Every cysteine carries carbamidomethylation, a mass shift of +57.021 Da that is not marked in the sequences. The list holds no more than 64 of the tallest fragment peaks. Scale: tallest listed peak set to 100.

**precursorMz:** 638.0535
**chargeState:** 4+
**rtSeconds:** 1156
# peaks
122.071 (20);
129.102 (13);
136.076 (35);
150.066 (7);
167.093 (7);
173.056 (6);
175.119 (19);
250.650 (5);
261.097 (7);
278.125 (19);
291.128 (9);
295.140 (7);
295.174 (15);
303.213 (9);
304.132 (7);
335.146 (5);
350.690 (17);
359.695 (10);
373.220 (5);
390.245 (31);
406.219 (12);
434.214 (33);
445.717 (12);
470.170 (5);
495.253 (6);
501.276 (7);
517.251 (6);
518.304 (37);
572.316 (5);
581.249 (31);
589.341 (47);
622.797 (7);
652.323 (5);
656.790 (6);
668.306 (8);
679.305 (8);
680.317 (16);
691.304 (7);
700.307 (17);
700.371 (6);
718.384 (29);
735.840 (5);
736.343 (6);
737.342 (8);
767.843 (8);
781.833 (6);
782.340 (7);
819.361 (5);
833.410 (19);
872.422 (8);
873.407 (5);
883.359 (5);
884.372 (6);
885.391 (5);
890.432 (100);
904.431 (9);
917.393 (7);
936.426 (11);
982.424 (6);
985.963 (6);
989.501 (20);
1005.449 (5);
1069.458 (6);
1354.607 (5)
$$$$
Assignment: (ac)-HQGVMVGMGQKDSYVGDEAQSKR [secure]
Chemical formula: C105H169N33O37S2 | Calculated mass: 2548.1799 Da | Bonds covered: 9 of 22 | Neutral mass: 2548.185 Da | Residues whose order the peaks leave open: H1-Y14
Identified fragments: Y immonium 136.076, int. GD 173.056, y1 175.119, y4-18^2 250.650, y5^2 295.174, y2 303.213, y6-18^2 350.690, y6^2 359.695, y3-17 373.220, y3 390.245, y8^2 445.717, y9^2 495.253, y4-17 501.276, y4 518.304, y5-17 572.316, y5 589.341, y6-18 700.371, y6 718.384, y7 833.410, y8-18 872.422, y8-17 873.407, y8 890.432, y9 989.501

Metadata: Sample species: Homo sapiens. Sample conditions: clinical group: histologically normal; time: fetal; material: testis; extract: basic reversed-phase peptide fractionation; method: basic reversed-phase fractionation, LTQ Orbitrap Elite; fraction: 23. The enzyme used for digestion was trypsin. Precursors were fragmented using HCD.